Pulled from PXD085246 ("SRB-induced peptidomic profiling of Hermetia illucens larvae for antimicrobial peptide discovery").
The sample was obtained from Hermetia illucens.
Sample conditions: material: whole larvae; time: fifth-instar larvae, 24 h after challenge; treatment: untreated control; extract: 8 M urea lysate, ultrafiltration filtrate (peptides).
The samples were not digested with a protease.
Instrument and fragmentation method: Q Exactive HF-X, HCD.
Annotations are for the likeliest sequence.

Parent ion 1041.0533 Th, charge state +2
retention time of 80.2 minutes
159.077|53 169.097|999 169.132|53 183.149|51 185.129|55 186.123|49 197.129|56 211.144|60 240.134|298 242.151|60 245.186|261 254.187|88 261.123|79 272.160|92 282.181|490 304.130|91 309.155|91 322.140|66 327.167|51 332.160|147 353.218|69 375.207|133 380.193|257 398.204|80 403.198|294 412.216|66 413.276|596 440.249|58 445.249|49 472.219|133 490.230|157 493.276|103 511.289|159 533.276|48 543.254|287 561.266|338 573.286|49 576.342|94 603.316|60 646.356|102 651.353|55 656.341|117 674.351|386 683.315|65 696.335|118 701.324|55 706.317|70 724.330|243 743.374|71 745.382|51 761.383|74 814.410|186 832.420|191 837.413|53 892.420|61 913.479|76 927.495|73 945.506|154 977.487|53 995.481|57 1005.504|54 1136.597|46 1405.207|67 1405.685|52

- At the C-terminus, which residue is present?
  Leucine or isoleucine [L/I].

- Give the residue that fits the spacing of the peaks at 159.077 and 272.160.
  For a gap of 113.083, the match is leucine or isoleucine (L/I), with residue mass 113.084.

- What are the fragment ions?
  y2 +IL (245.186), y4 +PA (413.276), y5 +Y (576.342), y11 (1136.597), b2 +SA (159.077), b3 +L (272.160), b5 +PA (440.249), b6 +A (511.289), b7 +Y (674.351), b8 +S (761.383), b9 +A (832.420), b10 +L (945.506), b6-H2O (493.276), b7-H2O (656.341), b8-H2O (743.374), b9-H2O (814.410), b10-H2O (927.495), a7 (646.356), internal PAA (240.134), internal ALP (282.181), internal AYS-H2O (304.130), internal AYS (322.140), internal AYP (332.160), internal ALPA (353.218), internal PAAY (403.198), internal PAAYS (490.230), internal PAAYSA (561.266)

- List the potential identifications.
  SALPAAYSALPAAYSAYPAIL
P(correct): 99%